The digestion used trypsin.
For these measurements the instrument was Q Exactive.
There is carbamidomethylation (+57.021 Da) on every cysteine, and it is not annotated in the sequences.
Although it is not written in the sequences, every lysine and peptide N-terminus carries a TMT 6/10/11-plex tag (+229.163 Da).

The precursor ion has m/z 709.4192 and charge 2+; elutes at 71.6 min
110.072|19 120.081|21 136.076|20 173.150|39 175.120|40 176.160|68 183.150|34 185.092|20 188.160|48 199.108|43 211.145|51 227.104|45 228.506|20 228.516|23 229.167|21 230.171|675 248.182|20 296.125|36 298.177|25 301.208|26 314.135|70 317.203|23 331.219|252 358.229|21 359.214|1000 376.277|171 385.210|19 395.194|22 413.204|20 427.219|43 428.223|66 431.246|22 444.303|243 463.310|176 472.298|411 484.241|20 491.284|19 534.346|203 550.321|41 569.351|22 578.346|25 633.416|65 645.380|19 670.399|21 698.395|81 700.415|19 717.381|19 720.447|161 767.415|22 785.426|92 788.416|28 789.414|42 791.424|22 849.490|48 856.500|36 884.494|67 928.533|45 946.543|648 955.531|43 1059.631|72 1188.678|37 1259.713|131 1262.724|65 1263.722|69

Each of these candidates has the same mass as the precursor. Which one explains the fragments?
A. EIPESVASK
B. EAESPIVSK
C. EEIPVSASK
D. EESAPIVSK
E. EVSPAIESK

It's A: EIPESVASK.

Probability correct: 99%
Ions assigned:
ion	m/z
b1	359.214
intact tag	230.171
y7	946.543
b2	472.298
a1	331.219
a2	444.303
y3	534.346
y2	463.310
y1	376.277
y5	720.447
b5	785.426
b4	698.395
y8	1059.631
internal-PES	314.135
b6	884.494
y4	633.416
internal-IP	211.145
y6	849.490
y7-H2O	928.533
internal-PE	227.104
b7	955.531
internal-PE-CO	199.108
internal-IPES	427.219
a6	856.500
internal-PES-H2O	296.125
internal-IP-CO	183.150
b3	569.351
b5-H2O	767.415
a4	670.399
internal-PESV	413.204
internal-PESVA	484.241
precursor-H2O^2	700.415